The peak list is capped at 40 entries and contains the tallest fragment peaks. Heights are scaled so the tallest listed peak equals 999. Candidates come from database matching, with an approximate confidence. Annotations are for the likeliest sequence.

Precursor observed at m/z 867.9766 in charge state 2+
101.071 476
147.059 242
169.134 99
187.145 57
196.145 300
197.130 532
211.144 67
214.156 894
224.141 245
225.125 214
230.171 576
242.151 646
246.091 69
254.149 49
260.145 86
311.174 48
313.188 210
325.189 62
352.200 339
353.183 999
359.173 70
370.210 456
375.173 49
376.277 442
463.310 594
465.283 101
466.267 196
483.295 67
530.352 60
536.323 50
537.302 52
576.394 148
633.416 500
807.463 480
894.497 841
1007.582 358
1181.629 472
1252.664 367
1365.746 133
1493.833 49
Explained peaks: a1 101.07 | a2 214.16 | b2-H2O 224.14 | b2-NH3 225.13 | intact tag 230.17 | b2 242.15 | int AC[Propionamide] 246.09 | int QLA 313.19 | b3-H2O 352.20 | b3-NH3 353.18 | int LAC[Propionamide] 359.17 | b3 370.21 | int C[Propionamide]LS 375.17 | y1 376.28 | y2 463.31 | b4-H2O 465.28 | b4-NH3 466.27 | b4 483.30 | b5-H2O 536.32 | b5-NH3 537.30 | y3 576.39 | y4 633.42 | y5 807.46 | y6 894.50 | y7 1007.58 | y8 1181.63 | y9 1252.66 | y10 1365.75
Rank 1: QIQLAC[Propionamide]LSC[Propionamide]GLSK[TMT6plex]
ID confidence: 0.99
Could also be: -
Calculated monoisotopic mass: 1733.9371 Da | Error: +0.9 ppm | Intensity explained: 86% | Cleavages seen: 11 of 12 | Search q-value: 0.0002 | From protein: Inactive phospholipase C-like protein 1 (Plcl1, Q3USB7) | Protein's organism: Mus musculus | Order not shown by the fragments: Q1-I2

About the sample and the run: Species of origin: Mus musculus. Conditions of this sample: material: brain myelin; mixed conditions: wild type and FA2H knockout at 6, 13 and 17 months. Digested with trypsin. Note that the instrument was LTQ Orbitrap Velos. Fragment m/z values are singly charged equivalents where a charge could be assigned, and as recorded otherwise.